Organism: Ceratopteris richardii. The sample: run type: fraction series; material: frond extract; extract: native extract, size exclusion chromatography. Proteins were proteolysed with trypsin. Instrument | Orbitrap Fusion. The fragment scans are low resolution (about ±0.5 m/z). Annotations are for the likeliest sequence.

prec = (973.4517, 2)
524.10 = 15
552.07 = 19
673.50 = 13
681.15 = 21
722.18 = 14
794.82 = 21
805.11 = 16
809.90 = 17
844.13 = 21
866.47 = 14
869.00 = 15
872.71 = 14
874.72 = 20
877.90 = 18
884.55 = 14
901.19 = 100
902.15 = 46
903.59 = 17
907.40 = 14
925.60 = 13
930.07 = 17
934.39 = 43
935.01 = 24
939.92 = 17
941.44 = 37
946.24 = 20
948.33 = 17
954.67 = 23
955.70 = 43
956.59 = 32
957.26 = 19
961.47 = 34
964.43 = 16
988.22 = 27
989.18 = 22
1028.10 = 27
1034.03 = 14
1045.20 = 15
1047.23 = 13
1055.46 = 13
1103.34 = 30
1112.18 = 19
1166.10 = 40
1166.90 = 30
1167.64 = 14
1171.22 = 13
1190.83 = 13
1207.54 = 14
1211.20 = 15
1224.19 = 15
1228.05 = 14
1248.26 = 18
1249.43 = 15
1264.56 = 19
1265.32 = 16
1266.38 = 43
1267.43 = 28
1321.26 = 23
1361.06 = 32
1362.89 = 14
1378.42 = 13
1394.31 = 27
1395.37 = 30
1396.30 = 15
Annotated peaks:
901.19	y8
988.22	y9
1265.32	y11
1394.31	y12
552.07	b5
681.15	b6
844.13	b7
1045.20	b9
524.10	a5
964.43	precursor-H2O²⁺
902.15	y8 iso1
989.18	y9 iso1
1395.37	y12 iso1
Putative peptide: GYAFIEYNSPEEAQTAR
Chance of being right: 0.90
Chemical formula: C86H124N22O30 | Monoisotopic mass: 1944.8854 Da | Bonds covered: 5 of 16 | Source protein: Eukaryotic translation initiation factor 3 subunit B (KP509_14G030700, A0A8T2TDH4) | Species: Ceratopteris richardii | Residues the ladder does not order: G1-I5, P10-R17